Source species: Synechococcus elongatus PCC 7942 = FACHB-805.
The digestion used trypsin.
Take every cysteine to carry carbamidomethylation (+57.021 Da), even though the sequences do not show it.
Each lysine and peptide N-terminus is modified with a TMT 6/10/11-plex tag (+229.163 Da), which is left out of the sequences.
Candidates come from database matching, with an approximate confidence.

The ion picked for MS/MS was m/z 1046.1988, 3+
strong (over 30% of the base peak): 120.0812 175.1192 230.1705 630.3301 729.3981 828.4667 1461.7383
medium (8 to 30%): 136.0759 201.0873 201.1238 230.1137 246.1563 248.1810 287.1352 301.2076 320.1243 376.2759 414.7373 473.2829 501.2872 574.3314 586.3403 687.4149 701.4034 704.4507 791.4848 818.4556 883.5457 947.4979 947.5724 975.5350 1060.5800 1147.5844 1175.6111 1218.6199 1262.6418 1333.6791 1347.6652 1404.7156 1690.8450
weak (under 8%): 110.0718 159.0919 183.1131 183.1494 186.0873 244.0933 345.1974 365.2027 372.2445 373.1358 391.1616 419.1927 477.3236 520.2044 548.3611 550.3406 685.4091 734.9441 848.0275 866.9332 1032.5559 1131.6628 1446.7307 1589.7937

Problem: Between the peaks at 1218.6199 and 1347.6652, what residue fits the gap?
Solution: Spacing 129.0453 -> glutamate (E), residue mass 129.0426.

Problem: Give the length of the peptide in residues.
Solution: 28 residues.

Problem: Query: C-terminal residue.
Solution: R (arginine).

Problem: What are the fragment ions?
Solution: y1 +R (175.12), y2 +A (246.16), y4 +NL (473.28), y5 +T (574.33), y6 +I (687.41), y7 +M (818.46), y8 +E (947.50), y9 +I (1060.58), y10 +D (1175.61), y11 +S (1262.64), y12 +A (1333.68), y13 +A (1404.72), y14 +G (1461.74), y15 +Q (1589.79), y16 +T (1690.85), b1 +A (301.21), b2 +A (372.24), b3 +E (501.29), b4 +E (630.33), b5 +V (729.40), b6 +V (828.47), b7 +F (975.54), b8 +G (1032.56), b9 +D (1147.58), b10 +A (1218.62), b11 +E (1347.67), b12 +V (1446.73), a5 (701.40), internal VT-18 (183.11), internal QG (186.09), internal AE (201.09), internal VT (201.12), internal TQ (230.11), internal GDA (244.09), internal TQG (287.14), internal FGD (320.12), internal GDAE (373.14), internal FGDA (391.16), internal VFGD (419.19), Imm-F (120.08), tag ion (230.17)

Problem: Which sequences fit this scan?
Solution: AAEEVVFGDAEVTQGAASDIEMITNLAR
Probability: 0.99